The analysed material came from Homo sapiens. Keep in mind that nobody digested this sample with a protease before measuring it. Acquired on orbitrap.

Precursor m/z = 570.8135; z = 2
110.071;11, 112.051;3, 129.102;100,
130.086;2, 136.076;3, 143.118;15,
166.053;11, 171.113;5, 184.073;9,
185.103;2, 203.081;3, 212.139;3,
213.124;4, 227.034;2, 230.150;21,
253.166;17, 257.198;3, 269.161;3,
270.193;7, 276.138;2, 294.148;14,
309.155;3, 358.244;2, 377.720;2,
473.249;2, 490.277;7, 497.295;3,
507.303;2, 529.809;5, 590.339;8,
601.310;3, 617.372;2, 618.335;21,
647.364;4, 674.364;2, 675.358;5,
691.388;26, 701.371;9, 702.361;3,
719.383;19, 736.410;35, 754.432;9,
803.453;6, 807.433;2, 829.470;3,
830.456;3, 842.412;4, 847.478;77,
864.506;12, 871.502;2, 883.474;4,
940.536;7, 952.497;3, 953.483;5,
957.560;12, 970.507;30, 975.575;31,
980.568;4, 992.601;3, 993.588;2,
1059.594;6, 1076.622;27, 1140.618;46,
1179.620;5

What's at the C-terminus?
Methionine, i.e. M.

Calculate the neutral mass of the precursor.
1139.612 Da, which is the difference m/z − 1.00728 multiplied by 2.

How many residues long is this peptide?
Length: 9 residues.

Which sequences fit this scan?
IRYGQTKKM(+15.99)
Est. probability: 99%

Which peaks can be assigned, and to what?
847.478  b7
1140.618  p
975.575  b8
691.388  a6
618.335  b5
230.150  y2-CH4SO
719.383  b6
253.166  b2-NH3
294.148  y2
957.560  b8-H2O
166.053  y1
701.371  b6-H2O
590.339  a5
270.193  b2
490.277  b4
829.470  b7-H2O
830.456  b7-NH3
601.310  b5-NH3
136.076  imm Y
702.361  b6-NH3
276.138  y2-H2O
473.249  b4-NH3
358.244  y3-CH4SO
807.433  y7-CH4SO

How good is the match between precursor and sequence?
theoretical_mz=570.8133; error=+0.3 ppm.

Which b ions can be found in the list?
b2, b4, b5, b6, b7 and b8.

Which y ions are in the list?
y1 and y2.

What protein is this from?
Serine--tRNA ligase, cytoplasmic (SARS1, P49591), residues 408 to 416.